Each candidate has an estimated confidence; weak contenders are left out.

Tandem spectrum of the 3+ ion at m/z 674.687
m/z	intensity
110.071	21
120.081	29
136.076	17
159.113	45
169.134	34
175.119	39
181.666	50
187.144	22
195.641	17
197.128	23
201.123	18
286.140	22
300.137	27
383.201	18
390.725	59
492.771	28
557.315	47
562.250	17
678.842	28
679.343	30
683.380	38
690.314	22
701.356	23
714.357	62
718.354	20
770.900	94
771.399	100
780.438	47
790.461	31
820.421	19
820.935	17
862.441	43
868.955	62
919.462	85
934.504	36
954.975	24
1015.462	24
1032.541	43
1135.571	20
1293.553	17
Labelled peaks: 175.119 = y1 +R; 557.315 = y4 +PER; 492.771 = y8++; 678.842 = y11++ +WAD; 714.357 = y12++ +A; 770.900 = y13++ +L; 820.421 = y14++ +V; 868.955 = y15++ +P; 954.975 = y17++ +GD; 286.140 = b3 +LGD; 383.201 = PER internal; 679.343 = y11++ 13C; 771.399 = y13++ 13C
What it could be:
1) LGDPVLAWADIQADPERR (prob. 99%)
Modifications: none
Molecular formula: C89H140N26O28
Calculated monoisotopic mass: 2021.0330 Da
Protein match: Nitrate reductase alpha subunit (narG, P9WJQ3)
Residues: 139-156
Protein's organism: Mycobacterium tuberculosis
Precursor neutral mass: 2021.039 Da
Order not fixed by the main ion series: G2-D3, W8-D10, I11-D14, P15-R17

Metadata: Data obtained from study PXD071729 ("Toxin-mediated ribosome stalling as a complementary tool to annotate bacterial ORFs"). Taxonomy: Mycobacterium tuberculosis H37Rv. The peptides result from digestion with trypsin. Measured on Orbitrap Eclipse.